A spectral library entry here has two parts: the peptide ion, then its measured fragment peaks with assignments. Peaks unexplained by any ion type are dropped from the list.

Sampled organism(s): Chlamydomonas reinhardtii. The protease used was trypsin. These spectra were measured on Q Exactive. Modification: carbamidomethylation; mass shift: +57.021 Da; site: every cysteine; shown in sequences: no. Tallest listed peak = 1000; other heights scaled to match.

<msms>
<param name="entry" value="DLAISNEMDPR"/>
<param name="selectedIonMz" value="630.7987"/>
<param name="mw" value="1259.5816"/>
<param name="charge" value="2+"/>
<mass>229.121 272.172 518.239 761.328 831.334 848.360 961.449 1032.479</mass>
<I>809 201 542 78 383 1000 695 730</I>
<label>"b2" "y2" "y4" "y6" "y7-NH3" "y7" "y8" "y9"</label>
</msms>
Assignment confidence: confident